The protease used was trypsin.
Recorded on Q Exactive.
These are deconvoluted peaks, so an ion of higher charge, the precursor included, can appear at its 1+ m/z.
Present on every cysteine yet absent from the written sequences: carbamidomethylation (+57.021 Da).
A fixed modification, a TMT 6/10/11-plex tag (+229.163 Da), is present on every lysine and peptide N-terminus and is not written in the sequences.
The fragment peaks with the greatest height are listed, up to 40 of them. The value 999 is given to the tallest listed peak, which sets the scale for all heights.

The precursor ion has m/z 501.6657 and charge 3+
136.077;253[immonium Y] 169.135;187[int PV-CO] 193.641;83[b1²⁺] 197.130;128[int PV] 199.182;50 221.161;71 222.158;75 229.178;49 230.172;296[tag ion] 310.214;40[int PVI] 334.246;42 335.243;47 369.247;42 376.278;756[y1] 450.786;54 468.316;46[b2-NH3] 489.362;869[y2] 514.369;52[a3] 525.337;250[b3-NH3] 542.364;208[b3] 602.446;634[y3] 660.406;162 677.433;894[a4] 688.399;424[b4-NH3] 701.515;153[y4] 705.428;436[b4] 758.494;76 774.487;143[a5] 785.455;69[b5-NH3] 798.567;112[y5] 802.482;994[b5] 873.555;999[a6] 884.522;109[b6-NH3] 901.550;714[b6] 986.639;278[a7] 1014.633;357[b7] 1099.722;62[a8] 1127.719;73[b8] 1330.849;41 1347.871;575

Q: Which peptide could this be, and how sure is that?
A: RVGYPVIIK 99%

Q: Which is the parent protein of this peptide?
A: Biotin carboxylase (accC2, Q0K6X4), residues 151 to 159.